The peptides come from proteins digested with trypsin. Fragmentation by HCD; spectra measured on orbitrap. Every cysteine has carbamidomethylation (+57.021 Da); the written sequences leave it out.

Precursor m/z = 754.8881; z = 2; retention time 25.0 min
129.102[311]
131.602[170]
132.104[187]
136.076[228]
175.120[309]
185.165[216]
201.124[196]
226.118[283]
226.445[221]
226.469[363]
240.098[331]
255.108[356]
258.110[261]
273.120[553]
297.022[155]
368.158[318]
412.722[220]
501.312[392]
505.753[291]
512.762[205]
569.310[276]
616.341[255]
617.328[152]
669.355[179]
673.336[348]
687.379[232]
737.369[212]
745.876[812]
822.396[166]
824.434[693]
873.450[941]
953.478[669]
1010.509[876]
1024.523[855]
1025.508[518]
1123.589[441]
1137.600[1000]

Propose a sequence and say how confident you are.
GNTVLAEHADGGVLR, 90%

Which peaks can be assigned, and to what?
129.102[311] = unassigned
131.602[170] = unassigned
132.104[187] = unassigned
136.076[228] = unassigned
175.120[309] = y1
185.165[216] = unassigned
201.124[196] = internal TV
226.118[283] = unassigned
226.445[221] = unassigned
226.469[363] = unassigned
240.098[331] = unassigned
255.108[356] = b3-H2O
258.110[261] = unassigned
273.120[553] = b3
297.022[155] = unassigned
368.158[318] = unassigned
412.722[220] = y8(2+)
501.312[392] = y5
505.753[291] = unassigned
512.762[205] = y10(2+)
569.310[276] = y11(2+)
616.341[255] = y6
617.328[152] = unassigned
669.355[179] = y13(2+)
673.336[348] = unassigned
687.379[232] = y7
737.369[212] = unassigned
745.876[812] = precursor-H2O(2+)
822.396[166] = b8
824.434[693] = y8
873.450[941] = unassigned
953.478[669] = y9
1010.509[876] = unassigned
1024.523[855] = y10
1025.508[518] = unassigned
1123.589[441] = unassigned
1137.600[1000] = y11

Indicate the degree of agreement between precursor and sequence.
That is an error of -8.4 ppm, since the calculated m/z is 754.8944.

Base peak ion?
The peak at m/z 1137.600 comes from y11, that is, the last 11 residues (LAEHADGGVLR), charge 1+.

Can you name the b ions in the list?
b3 and b8.

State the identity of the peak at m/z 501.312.
The ion at m/z 501.312 is y5, corresponding to the last 5 residues (GGVLR), charge 1+.